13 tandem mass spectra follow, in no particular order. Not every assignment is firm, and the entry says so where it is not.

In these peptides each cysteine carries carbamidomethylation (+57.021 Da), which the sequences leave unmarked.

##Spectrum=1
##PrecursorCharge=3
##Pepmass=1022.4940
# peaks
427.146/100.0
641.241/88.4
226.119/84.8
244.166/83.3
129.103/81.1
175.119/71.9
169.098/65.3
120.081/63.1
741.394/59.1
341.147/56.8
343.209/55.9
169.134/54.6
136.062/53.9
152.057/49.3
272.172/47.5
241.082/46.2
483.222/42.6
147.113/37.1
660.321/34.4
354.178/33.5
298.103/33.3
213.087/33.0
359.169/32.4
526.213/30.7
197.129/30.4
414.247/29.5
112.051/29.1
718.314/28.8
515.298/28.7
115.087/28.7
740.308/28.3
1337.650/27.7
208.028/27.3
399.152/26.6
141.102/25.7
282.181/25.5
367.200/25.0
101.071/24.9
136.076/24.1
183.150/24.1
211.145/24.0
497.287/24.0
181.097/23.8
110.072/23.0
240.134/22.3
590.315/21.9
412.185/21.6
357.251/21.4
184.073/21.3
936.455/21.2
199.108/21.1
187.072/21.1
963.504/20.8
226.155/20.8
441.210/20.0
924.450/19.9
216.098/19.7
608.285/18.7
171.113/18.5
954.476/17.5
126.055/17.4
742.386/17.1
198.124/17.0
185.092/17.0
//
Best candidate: WATIPDQAAPTPAIPVPQQSSS(ph)PETAPAR picked at isotope +1
Match confidence: tentative
Not ruled out: WATIPDQAAPTPAIPVPQQS(ph)SSPETAPAR picked at isotope +1 [doubtful]; WATIPDQAAPTPAIPVPQQSS(ph)SPETAPAR picked at isotope +1 [doubtful]
Localization is not certain.
Protein's organism: Neurospora crassa
Peak labels (first sequence): Q immonium (101.071); y1 (175.119); y3 (343.209); b3 (359.169); y4 (414.247); y5-H2O (497.287); y5 (515.298); y13++ (718.314); y7 (741.394); b9-H2O (936.455); b9 (954.476); y13-H3PO4 (1337.650)

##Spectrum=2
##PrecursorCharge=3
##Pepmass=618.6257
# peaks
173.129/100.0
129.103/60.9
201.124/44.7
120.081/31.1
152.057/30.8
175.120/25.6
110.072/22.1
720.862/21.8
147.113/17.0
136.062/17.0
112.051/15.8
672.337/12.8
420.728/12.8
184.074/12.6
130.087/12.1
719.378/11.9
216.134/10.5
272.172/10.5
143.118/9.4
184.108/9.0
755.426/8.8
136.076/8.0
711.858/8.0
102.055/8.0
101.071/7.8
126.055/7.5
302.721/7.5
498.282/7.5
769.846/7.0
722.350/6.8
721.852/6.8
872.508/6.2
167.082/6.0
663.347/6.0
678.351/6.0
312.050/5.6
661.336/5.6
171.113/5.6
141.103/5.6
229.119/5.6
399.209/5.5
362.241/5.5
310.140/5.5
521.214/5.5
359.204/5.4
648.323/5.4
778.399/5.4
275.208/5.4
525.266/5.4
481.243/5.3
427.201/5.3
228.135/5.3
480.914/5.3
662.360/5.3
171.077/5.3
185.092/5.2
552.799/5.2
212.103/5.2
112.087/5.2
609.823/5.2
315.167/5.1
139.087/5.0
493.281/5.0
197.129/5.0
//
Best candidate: SLNPPDSKQS(ph)PEMSKK picked at isotope +1
Match confidence: fairly confident
Not ruled out: SLNPPDS(ph)KQSPEMSKK picked at isotope +1 [doubtful]
Localization is not certain.
Share of listed intensity explained: 45%
Protein's organism: Neurospora crassa
Peak labels (first sequence): Q immonium (101.071); E immonium (102.055); y1-H2O (129.103); y1-NH3 (130.087); y1 (147.113); a2 (173.129); b2 (201.124); y2 (275.208); int. PPD (310.140); b3 (315.167); y3 (362.241); y4 (493.281); int. KQS(ph)P (521.214); int. PPDSK (525.266); y12-H3PO4++ (672.337); y6 (719.378); y13-H3PO4++ (720.862); y13++ (769.846)

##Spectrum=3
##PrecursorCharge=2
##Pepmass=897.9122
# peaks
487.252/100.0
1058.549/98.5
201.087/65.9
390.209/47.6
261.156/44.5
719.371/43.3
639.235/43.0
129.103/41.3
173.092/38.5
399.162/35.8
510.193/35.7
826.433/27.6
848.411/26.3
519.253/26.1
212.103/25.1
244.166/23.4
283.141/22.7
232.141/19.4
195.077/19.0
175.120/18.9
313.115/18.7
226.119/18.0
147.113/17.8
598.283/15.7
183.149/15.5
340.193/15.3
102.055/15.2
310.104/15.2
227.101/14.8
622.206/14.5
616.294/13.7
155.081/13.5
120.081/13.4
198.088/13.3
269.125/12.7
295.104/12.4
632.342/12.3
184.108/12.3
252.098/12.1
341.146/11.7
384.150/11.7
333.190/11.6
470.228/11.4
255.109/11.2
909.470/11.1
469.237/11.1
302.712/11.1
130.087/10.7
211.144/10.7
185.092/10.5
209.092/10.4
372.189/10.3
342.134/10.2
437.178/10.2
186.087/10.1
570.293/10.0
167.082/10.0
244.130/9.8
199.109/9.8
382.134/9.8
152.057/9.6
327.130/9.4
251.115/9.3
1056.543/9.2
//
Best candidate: NPGQGSVFT(ph)PIEPENK picked at isotope +1
Match confidence: fairly confident
Not ruled out: NPGQGS(ph)VFTPIEPENK picked at isotope +1 [doubtful]
Localization is not certain.
Share of listed intensity explained: 37%
Protein's organism: Neurospora crassa
Peak labels (first sequence): E immonium (102.055); F immonium (120.081); y1-H2O (129.103); y1-NH3 (130.087); y1 (147.113); a2 (184.108); b2-NH3 (195.077); b2 (212.103); y2-NH3 (244.130); b3-H2O (251.115); b3-NH3 (252.098); y2 (261.156); b3 (269.125); int. PGQ (283.141); int. PEN (341.146); y3-H2O (372.189); b5-NH3 (437.178); y4-H2O (469.237); y4-NH3 (470.228); y4 (487.252); y5-H2O (598.283); y5 (616.294); y7 (826.433); y8-H3PO4 (909.470); y9-H3PO4 (1056.543)

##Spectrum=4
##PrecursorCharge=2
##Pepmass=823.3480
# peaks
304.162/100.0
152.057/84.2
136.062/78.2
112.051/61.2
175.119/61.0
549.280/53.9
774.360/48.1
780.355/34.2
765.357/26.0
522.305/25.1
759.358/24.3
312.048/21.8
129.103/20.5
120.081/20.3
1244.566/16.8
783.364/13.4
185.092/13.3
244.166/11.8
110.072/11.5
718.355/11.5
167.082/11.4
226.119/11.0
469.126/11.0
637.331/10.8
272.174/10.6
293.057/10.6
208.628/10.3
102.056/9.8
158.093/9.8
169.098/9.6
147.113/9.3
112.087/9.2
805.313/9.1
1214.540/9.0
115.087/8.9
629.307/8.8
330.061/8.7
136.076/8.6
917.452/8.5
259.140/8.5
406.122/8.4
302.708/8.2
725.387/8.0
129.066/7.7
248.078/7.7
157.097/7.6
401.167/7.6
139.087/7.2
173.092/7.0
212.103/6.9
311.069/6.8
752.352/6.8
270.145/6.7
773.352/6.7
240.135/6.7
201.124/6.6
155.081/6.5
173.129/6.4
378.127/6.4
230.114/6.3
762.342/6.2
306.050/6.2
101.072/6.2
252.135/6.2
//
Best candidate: GATPSTDLS(ph)ADPYNR picked at isotope +1
Match confidence: doubtful
Not ruled out: GATPST(ph)DLSADPYNR picked at isotope +1 [doubtful]; GATPS(ph)TDLSADPYNR picked at isotope +1 [doubtful]
Localization is not certain.
Peak labels (first sequence): a2 (101.072); R-NH3 immonium (112.087); b2 (129.066); Y immonium (136.076); y1-NH3 (158.093); y1 (175.119); b3-H2O (212.103); b3 (230.114); y4 (549.280); y8-H3PO4 (917.452)

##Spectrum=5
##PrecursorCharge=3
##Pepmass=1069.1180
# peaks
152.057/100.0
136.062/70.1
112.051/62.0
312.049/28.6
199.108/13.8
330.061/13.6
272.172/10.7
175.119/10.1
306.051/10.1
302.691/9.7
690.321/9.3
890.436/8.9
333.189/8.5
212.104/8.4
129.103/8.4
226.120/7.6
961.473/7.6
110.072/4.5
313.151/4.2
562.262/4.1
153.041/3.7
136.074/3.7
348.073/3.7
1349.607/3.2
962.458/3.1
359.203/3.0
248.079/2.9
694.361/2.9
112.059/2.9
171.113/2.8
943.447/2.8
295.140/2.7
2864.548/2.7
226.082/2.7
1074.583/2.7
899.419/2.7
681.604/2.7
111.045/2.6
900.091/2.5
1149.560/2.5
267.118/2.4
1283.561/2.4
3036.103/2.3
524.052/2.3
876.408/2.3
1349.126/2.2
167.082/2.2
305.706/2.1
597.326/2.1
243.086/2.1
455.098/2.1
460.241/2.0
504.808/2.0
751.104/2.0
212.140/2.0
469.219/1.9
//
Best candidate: TPNPQS(ph)SSSSSQSQSQHQS(ph)LASIQNDSAR picked at isotope +1
Match confidence: doubtful
Not ruled out: TPNPQSS(ph)SSSSQSQSQHQS(ph)LASIQNDSAR picked at isotope +1 [doubtful]; TPNPQSSS(ph)SSSQSQSQHQS(ph)LASIQNDSAR picked at isotope +1 [doubtful]; TPNPQSSSSSSQSQS(ph)QHQS(ph)LASIQNDSAR picked at isotope +1 [doubtful]
Localization is not certain.
Peak labels (first sequence): H immonium (110.072); a2 (171.113); y1 (175.119); b2 (199.108); b3-H2O (295.140); b3 (313.151); y3 (333.189); y5 (562.262); y6 (690.321); y8 (890.436); y9 (961.473)

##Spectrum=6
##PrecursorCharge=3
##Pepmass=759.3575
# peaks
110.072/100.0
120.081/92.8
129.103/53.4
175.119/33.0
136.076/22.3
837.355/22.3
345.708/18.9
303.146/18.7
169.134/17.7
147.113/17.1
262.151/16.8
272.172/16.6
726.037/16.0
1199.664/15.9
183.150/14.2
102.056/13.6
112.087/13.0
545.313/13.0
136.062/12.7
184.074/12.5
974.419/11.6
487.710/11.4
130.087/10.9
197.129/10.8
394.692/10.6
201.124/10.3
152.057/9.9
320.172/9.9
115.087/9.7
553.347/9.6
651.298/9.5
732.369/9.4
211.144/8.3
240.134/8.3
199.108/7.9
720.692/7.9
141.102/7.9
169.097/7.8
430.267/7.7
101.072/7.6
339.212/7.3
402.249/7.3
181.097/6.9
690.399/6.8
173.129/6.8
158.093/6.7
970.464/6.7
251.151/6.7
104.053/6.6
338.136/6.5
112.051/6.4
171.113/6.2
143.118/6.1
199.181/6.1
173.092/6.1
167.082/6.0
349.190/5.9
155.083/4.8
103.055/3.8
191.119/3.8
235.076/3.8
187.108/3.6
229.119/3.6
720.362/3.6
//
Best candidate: RIS(ph)TIHLLNGDHGESTAGCR picked at isotope +2
Match confidence: leaning
Not ruled out: RIST(ph)IHLLNGDHGESTAGCR picked at isotope +2 [doubtful]
Localization is not certain.
Protein's organism: Neurospora crassa
Peak labels (first sequence): E immonium (102.056); H immonium (110.072); R-NH3 immonium (112.087); y1-NH3 (158.093); y1 (175.119); b3-H3PO4 (339.212); b6-H3PO4++ (345.708); b6++ (394.692); b7-H3PO4++ (402.249); y9++ (487.710); b5-H3PO4 (553.347); y6 (651.298); b6-H3PO4 (690.399); p-H3PO4+++ (726.037); y8 (837.355); b18++ (970.464); y9 (974.419)

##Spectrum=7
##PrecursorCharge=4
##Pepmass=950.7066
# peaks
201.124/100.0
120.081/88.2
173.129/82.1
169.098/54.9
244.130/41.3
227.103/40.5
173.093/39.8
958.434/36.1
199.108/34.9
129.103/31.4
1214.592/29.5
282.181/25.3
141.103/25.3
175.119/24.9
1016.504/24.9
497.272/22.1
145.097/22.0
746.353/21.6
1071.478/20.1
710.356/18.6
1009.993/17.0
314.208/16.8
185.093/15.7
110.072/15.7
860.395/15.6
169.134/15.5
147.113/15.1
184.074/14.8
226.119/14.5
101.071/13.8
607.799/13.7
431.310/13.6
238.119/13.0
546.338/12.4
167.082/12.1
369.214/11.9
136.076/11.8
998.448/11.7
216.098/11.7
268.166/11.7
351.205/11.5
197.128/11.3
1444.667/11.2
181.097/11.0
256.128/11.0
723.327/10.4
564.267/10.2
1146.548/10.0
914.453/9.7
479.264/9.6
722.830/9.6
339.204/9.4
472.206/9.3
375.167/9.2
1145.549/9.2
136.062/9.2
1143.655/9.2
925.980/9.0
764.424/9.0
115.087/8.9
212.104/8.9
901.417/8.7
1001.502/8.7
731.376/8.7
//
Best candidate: SLLPALS(ph)QPVAATTPEPEPASTDSPDEPEEDDRKK picked at isotope +2
Match confidence: tentative
Not ruled out: SLLPALSQPVAATT(ph)PEPEPASTDSPDEPEEDDRKK picked at isotope +2 [doubtful]; SLLPALSQPVAAT(ph)TPEPEPASTDSPDEPEEDDRKK picked at isotope +2 [doubtful]
Localization is not certain.
Protein's organism: Neurospora crassa
Peak labels (first sequence): Q immonium (101.071); y1-H2O (129.103); y1 (147.113); a2 (173.129); b2 (201.124); int. AAT-H2O (226.119); int. PAS-H2O (238.119); int. AAT (244.130); int. PAS (256.128); int. PVA (268.166); int. LPA (282.181); b3 (314.208); int. PVAA (339.204); y3 (431.310); int. PASTD (472.206); y4 (546.338); y9-H2O++ (564.267); y12++ (722.830); y12++ M+1 (723.327); y17++ (958.434); y8 (1016.504); y19++ (1071.478); y9 (1145.549); y9 M+1 (1146.548); y12 (1444.667)

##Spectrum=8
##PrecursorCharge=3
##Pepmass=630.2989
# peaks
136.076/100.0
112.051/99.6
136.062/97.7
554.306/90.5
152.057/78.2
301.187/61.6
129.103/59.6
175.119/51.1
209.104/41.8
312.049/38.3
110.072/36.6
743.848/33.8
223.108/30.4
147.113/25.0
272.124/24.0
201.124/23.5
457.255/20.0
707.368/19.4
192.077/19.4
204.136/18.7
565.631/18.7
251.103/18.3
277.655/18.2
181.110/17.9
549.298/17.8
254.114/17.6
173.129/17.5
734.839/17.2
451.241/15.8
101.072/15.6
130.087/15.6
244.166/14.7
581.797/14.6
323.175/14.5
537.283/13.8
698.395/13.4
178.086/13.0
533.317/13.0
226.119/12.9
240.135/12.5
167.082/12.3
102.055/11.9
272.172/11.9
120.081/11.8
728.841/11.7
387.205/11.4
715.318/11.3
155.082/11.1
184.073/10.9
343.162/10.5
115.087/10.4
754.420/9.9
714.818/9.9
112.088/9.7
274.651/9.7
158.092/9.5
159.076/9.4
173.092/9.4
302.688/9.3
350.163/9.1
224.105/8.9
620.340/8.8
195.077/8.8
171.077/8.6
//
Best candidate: KGPGS(ph)VASSATSASATSSVR picked at isotope +1
Match confidence: doubtful
Not ruled out: KGPGSVAS(ph)SATSASATSSVR picked at isotope +1 [doubtful]; KGPGSVASS(ph)ATSASATSSVR picked at isotope +1 [doubtful]; KGPGSVASSATS(ph)ASATSSVR picked at isotope +1 [doubtful]
Localization is not certain.
Peak labels (first sequence): R-NH3 immonium (112.088); y1-NH3 (158.092); y1 (175.119); y3++ (181.110); b4-NH3 (323.175); y5 (549.298); y6 (620.340); y7 (707.368)

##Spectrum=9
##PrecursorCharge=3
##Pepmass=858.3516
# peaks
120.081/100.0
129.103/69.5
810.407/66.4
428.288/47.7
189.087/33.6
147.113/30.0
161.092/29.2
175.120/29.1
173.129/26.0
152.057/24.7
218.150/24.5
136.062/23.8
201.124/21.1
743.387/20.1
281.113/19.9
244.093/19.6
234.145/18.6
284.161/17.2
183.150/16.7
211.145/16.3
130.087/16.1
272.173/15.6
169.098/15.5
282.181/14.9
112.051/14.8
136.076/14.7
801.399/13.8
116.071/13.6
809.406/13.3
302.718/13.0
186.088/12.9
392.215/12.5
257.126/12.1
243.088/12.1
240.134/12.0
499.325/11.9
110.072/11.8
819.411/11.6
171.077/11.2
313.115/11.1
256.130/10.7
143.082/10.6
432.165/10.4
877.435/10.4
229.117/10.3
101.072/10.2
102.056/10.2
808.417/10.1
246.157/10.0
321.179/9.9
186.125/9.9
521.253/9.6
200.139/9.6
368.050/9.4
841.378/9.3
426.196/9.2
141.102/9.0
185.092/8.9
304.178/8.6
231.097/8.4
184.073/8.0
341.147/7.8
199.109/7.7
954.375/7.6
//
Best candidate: TSIDQSINYKDDS(ph)S(ph)DDEAPLAK picked at isotope +1
Match confidence: doubtful
Not ruled out: TSIDQSINY(ph)KDDS(ph)SDDEAPLAK picked at isotope +1 [doubtful]; TSIDQS(ph)INYKDDS(ph)SDDEAPLAK picked at isotope +1 [doubtful]; TSIDQSINY(ph)KDDSS(ph)DDEAPLAK picked at isotope +1 [doubtful]
Localization is not certain.
Peak labels (first sequence): Q immonium (101.072); E immonium (102.056); y1-H2O (129.103); y1-NH3 (130.087); Y immonium (136.076); y1 (147.113); a2 (161.092); b2-H2O (171.077); b2 (189.087); y2-H2O (200.139); y2-NH3 (201.124); y2 (218.150); int. APL (282.181); b3-H2O (284.161); y4 (428.288); y5 (499.325); y7 (743.387)

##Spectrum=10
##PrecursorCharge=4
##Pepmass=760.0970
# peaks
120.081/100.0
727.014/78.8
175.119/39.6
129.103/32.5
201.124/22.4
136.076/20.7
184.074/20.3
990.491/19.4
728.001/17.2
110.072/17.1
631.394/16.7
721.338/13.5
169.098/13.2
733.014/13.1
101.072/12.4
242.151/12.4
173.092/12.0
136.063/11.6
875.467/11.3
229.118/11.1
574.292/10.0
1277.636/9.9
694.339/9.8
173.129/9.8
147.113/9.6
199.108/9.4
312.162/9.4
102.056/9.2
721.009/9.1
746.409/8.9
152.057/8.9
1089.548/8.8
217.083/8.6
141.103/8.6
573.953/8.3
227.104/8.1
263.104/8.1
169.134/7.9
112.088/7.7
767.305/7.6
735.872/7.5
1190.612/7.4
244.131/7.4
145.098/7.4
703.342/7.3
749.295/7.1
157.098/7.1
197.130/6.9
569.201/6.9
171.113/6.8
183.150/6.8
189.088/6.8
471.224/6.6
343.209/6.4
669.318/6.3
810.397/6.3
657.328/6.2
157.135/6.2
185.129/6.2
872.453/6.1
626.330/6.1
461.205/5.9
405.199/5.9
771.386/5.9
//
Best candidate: KGSDT(ph)PTFDSSVTDLQSTVDEDGGKLTR picked at isotope +1
Match confidence: tentative
Not ruled out: KGS(ph)DTPTFDSSVTDLQSTVDEDGGKLTR picked at isotope +1 [doubtful]
Localization is not certain.
Protein's organism: Neurospora crassa
Peak labels (first sequence): Q immonium (101.072); E immonium (102.056); R-NH3 immonium (112.088); F immonium (120.081); b2-NH3 (169.098); y1 (175.119); int. PTFD (461.205); b5-H3PO4 (471.224); b5 (569.201); y6 (631.394); b7-H3PO4 (669.318); y13-H2O++ (694.339); y13++ (703.342); y7 (746.409); b7-H2O (749.295); b7 (767.305); y8 (875.467); y9 (990.491); y10 (1089.548); y11 (1190.612); y12 (1277.636)

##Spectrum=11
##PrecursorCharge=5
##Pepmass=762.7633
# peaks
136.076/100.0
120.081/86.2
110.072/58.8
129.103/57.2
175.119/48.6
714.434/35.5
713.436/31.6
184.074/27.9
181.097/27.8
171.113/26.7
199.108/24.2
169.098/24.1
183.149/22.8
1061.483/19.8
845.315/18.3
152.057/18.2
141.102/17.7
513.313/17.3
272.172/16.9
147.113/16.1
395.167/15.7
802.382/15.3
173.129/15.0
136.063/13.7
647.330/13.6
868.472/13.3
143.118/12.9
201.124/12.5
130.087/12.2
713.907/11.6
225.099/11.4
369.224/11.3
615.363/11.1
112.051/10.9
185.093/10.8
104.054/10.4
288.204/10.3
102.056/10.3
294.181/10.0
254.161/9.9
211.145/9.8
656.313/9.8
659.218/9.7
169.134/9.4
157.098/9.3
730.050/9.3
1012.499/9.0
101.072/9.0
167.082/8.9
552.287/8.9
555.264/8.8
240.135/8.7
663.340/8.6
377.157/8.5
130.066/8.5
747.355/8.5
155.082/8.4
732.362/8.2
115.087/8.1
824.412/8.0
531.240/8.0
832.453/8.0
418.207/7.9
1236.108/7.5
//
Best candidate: HSST(ph)PSVSYPTLPSRPGLPYPSTSGLGSNFTHNER picked at isotope +2
Match confidence: tentative
Not ruled out: HSS(ph)TPSVSYPTLPSRPGLPYPSTSGLGSNFTHNER picked at isotope +2 [doubtful]; HSSTPS(ph)VSYPTLPSRPGLPYPSTSGLGSNFTHNER picked at isotope +2 [doubtful]
Localization is not certain.
Protein's organism: Neurospora crassa
Peak labels (first sequence): E immonium (102.056); H immonium (110.072); F immonium (120.081); Y immonium (136.076); y1 (175.119); b2 (225.099); b4-H3PO4 (395.167); y3 (418.207); y9++ (531.240); y4 (555.264); y5 (656.313); b6-H2O (659.218); y15++ (802.382); y23+++ (824.412); b8-H2O (845.315); b19-H2O++ (1012.499); y9 (1061.483); y23++ (1236.108)

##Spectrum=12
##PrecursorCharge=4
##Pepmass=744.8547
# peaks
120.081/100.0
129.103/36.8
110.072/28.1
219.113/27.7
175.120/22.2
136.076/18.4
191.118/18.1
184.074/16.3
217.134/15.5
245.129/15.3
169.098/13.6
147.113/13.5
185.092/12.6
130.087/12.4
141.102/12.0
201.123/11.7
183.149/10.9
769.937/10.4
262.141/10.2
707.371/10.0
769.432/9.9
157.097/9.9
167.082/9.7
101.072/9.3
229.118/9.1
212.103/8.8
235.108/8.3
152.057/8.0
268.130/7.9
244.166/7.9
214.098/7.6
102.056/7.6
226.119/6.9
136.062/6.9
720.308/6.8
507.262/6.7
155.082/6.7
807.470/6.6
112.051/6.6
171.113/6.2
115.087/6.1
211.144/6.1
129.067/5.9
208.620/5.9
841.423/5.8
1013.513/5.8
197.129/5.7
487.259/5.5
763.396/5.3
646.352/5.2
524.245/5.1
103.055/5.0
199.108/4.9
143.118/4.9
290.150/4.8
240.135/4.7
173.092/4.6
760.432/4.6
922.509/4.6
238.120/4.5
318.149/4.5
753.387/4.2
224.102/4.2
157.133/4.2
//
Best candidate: GGPSQPFLYDY(ph)DPVRYSLDDRLPPK picked at isotope +1
Match confidence: doubtful
Not ruled out: GGPSQPFLYDYDPVRYS(ph)LDDRLPPK picked at isotope +1 [doubtful]; GGPSQPFLYDYDPVRY(ph)SLDDRLPPK picked at isotope +1 [doubtful]; GGPSQPFLY(ph)DYDPVRYSLDDRLPPK picked at isotope +1 [doubtful]
Localization is not certain.
Peak labels (first sequence): Q immonium (101.072); F immonium (120.081); y1-H2O (129.103); y1-NH3 (130.087); Y immonium (136.076); y1 (147.113); y3++ (171.113); b3 (212.103); y2 (244.166); b6 (524.245); y13-H2O++ (769.432); y13-H2O++ M+1 (769.937)

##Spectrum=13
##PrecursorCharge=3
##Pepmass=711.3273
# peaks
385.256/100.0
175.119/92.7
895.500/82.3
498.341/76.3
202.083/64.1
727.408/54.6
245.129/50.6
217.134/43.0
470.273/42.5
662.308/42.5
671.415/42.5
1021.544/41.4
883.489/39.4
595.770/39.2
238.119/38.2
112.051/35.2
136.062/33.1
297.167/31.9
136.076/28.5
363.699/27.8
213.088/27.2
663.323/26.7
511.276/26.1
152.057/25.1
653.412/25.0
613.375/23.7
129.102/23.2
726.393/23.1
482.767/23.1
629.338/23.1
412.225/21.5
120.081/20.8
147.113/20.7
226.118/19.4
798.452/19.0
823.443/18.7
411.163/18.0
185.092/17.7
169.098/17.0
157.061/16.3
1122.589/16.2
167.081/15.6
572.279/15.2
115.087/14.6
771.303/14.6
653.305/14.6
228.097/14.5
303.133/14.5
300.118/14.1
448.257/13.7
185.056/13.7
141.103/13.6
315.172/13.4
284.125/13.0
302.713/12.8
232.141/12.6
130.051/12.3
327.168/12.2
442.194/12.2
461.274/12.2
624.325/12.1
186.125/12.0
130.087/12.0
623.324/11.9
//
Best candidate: NVPS(ph)S(ph)PAVLPDAPPPGATQR picked at isotope +1
Match confidence: tentative
Peak labels: y1 (175.119); a2 (186.125); y6++ (315.172); y7++ (363.699); y8++ (412.225); y6 (629.338); y7 (726.393); y8 (823.443)

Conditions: The biological material was derived from Neurospora crassa. The enzyme used for digestion was trypsin. Measurements were performed with Q Exactive as the instrument.